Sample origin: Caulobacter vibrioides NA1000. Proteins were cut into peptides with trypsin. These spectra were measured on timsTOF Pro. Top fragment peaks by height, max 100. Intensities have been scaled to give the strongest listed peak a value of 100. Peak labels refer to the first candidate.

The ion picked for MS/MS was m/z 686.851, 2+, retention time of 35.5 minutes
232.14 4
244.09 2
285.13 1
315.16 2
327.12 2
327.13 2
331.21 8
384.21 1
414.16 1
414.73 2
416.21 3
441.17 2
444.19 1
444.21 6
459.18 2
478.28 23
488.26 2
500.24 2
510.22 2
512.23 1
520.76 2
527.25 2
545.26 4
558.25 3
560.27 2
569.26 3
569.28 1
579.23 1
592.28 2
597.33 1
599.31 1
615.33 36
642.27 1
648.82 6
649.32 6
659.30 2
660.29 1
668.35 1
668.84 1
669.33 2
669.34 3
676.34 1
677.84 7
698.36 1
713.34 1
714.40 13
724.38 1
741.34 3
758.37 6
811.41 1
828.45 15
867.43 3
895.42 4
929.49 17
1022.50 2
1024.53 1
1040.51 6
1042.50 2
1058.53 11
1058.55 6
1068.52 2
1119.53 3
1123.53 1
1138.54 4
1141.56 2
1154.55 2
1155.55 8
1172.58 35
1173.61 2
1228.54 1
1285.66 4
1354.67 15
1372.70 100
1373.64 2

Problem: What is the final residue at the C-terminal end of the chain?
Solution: Arginine (R).

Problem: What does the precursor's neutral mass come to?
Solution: That works out to 1371.687 Da: (m/z − 1.00728) × 2.

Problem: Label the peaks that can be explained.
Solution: 232.14 -> y2; 331.21 -> y3; 478.28 -> y4; 615.33 -> y5; 714.40 -> y6; 828.45 -> y7; 414.73 -> y7 2+; 929.49 -> y8; 1058.53 -> y9; 1172.58 -> y10; 1285.66 -> y11; 444.21 -> b4; 545.26 -> b5; 659.30 -> b6; 758.37 -> b7; 895.42 -> b8; 1042.50 -> b9; 1141.56 -> b10; 811.41 -> y7-NH3; 1040.51 -> y9-H2O; 520.76 -> y9-H2O 2+; 1154.55 -> y10-H2O; 1155.55 -> y10-NH3; 527.25 -> b5-H2O; 642.27 -> b6-NH3; 741.34 -> b7-NH3; 416.21 -> a4; 867.43 -> a8; 677.84 -> prec-H2O 2+; 1372.70 -> prec; 244.09 -> int(NE); 285.13 -> int(HF); 384.21 -> int(VHF); 459.18 -> int(NETN)

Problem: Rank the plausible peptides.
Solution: SLNETNVHFVGR - 99%

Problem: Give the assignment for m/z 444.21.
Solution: The peak at m/z 444.21 is the ion b4, which here means the first 4 residues (SLNE), charge 1+.

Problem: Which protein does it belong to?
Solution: UDP-galactopyranose mutase (CCNA_00465, A0A0H3C4Q9), residues 333 to 344.